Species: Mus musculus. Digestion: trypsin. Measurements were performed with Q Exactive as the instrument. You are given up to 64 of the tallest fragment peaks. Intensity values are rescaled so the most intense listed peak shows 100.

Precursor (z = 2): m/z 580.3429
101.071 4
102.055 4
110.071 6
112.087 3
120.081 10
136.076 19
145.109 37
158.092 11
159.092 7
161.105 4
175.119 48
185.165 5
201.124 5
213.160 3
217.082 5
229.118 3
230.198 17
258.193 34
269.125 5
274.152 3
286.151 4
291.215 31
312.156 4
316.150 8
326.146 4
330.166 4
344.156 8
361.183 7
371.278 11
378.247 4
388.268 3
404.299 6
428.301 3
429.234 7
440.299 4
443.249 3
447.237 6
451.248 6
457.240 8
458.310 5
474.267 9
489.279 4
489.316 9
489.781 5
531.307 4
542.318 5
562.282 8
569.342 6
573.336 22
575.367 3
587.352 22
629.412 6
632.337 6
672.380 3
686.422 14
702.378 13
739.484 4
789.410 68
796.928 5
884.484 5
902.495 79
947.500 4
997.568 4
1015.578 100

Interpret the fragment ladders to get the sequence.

The precursor sits at m/z 580.3429 with charge 2+, so the neutral mass is 1158.671 Da.

From the C-terminus, the y series, with water plus one proton (19.018) as its origin:
y1 175.119: +156.101 = R
y 361.183: +186.064 = a gap, perhaps W, or A + D, or E + G
y 474.267: +113.084 = L/I
y 573.336: +99.069 = V
y 702.378: +129.042 = E
y 789.410: +87.032 = S
y 902.495: +113.085 = L/I
Last y -> MH+ (whole peptide): 257.18 = L/I with the terminal +144.10

From the N-terminus, the b series, with one proton (1.007) as its origin:
b1 258.193: +257.186 = L/I with the terminal +144.10
b2 371.278: +113.085 = L/I
b3 458.310: +87.032 = S
b4 587.352: +129.042 = E
b5 686.422: +99.070 = V

That gives [iTRAQ4plex]-LLSEVL[186.064 Da]R; these steps do not settle the rest. Each L may be isoleucine.

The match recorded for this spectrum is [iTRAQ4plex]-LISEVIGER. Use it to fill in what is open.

The gap of 186.064 is GE, calculated 186.064.
The whole peptide comes to 1158.673 Da, against 1158.671 measured.

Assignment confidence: 0.99
Peak annotations: {"102.055": "imm. E", "112.087": "imm. R-NH3", "145.109": "cleaved tag", "158.092": "y1-NH3", "175.119": "y1", "185.165": "internal VI-CO", "201.124": "internal IS", "213.160": "internal VI", "217.082": "internal SE", "229.118": "internal EV", "230.198": "a1", "258.193": "b1", "286.151": "y2-H2O", "312.156": "internal ISE-H2O", "316.150": "internal SEV", "330.166": "internal ISE", "344.156": "y3-NH3", "361.183": "y3", "371.278": "b2", "429.234": "internal ISEV", "440.299": "b3-H2O", "457.240": "y4-NH3", "458.310": "b3", "474.267": "y4", "569.342": "b4-H2O", "573.336": "y5", "587.352": "b4", "686.422": "b5", "702.378": "y6", "789.410": "y7", "884.484": "y8-H2O", "902.495": "y8"}